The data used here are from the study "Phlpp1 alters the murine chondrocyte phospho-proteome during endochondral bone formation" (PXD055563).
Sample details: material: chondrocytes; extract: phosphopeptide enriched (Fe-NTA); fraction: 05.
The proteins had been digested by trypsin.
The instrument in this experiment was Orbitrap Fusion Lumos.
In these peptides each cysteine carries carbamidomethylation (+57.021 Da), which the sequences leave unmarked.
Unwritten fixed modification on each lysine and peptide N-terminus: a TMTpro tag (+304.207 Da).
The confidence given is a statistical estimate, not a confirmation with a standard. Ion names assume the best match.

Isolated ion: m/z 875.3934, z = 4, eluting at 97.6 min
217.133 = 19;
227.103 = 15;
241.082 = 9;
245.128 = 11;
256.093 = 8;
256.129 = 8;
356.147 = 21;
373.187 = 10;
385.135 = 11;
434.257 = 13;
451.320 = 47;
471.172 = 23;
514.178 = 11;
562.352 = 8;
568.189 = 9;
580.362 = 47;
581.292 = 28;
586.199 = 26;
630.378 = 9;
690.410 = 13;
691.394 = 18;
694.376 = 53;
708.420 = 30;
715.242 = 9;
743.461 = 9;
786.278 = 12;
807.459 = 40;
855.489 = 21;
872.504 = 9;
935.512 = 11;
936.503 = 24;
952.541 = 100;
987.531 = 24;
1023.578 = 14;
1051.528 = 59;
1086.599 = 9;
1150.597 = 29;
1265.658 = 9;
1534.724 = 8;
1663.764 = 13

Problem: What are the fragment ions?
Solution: [(451.320, "y1 +K"), (580.362, "y2 +E"), (708.420, "y3 +Q"), (855.489, "y4 +F"), (952.541, "y5 +P"), (1023.578, "y6 +A"), (434.257, "b1 +E"), (581.292, "b2 +M[+15.9949]"), (694.376, "b3 +L"), (807.459, "b4 +L"), (936.503, "b5 +E"), (1051.528, "b6 +D"), (1150.597, "b7 +V"), (562.352, "y2-H2O"), (690.410, "y3-H2O"), (691.394, "y3-NH3"), (935.512, "y5-NH3"), (630.378, "b3-CH4SO"), (743.461, "b4-CH4SO"), (872.504, "b5-CH4SO"), (987.531, "b6-CH4SO"), (1086.599, "b7-CH4SO"), (1534.724, "b11-H3PO4"), (1663.764, "b12-H3PO4"), (217.133, "int(PF-CO)"), (227.103, "int(EP)"), (245.128, "int(PF)"), (356.147, "int(EEP)"), (373.187, "int(PFQ)"), (471.172, "int(PEED)"), (586.199, "int(PEEDD)"), (715.242, "int(PEEDDE)")]

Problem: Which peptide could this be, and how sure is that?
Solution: EM[+15.9949]LLEDVGS[+79.9663]EEEPEEDDEAPFQEK
Reliability: 0.99
Close rivals: none close

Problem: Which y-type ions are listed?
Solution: y1, y2, y3, y4, y5 and y6.

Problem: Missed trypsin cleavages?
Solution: No, none.

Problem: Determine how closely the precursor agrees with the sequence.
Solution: By calculation the m/z is 875.3936, which means an error of -0.3 ppm.